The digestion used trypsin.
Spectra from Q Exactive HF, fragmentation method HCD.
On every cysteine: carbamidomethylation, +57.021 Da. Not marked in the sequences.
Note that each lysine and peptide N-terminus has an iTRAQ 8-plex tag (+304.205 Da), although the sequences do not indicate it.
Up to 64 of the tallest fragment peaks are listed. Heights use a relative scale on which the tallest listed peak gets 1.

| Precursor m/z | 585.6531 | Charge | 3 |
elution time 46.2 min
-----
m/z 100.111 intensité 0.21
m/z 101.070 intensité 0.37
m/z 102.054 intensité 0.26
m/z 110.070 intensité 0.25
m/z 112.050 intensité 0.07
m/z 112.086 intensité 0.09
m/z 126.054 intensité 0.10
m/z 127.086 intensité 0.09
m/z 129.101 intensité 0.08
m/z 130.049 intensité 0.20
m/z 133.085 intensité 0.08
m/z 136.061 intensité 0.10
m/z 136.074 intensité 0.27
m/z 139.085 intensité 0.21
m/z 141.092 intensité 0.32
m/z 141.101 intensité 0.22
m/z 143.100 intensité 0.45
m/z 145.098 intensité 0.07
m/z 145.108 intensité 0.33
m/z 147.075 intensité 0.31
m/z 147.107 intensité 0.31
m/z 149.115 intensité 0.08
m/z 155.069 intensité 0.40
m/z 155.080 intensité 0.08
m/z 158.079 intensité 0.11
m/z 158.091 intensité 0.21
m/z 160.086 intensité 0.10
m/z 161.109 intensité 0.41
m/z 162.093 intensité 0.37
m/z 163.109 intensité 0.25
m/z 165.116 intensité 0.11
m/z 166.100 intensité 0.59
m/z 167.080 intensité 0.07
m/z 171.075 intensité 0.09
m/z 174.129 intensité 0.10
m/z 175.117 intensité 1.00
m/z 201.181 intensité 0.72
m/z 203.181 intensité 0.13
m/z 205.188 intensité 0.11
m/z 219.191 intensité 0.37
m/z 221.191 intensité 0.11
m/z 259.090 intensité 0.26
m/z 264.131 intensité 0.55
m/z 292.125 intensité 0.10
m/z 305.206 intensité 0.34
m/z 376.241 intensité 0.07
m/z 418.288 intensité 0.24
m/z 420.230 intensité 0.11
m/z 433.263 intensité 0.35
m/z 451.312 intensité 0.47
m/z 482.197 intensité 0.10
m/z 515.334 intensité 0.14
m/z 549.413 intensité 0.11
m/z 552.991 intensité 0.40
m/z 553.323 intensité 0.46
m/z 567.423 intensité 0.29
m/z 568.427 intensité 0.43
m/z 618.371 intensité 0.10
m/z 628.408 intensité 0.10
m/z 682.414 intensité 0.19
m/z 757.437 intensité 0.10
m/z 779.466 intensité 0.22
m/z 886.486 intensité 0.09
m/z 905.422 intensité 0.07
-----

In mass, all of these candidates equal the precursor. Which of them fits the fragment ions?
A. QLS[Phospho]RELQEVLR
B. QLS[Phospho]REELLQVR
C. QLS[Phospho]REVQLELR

It is B, QLS[Phospho]REELLQVR. The b and y ion matches total 3 for A, 5 for B and 3 for C.

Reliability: high
Identified fragments:
  101.070 immonium Q
  102.054 immonium E
  112.086 immonium R-NH3
  158.091 y1-NH3
  175.117 y1
  433.263 b1
  515.334 y4
  552.991 prec-H3PO4+++
  553.323 prec-H3PO4+++ iso1
  628.408 y5
  757.437 y6
  886.486 y7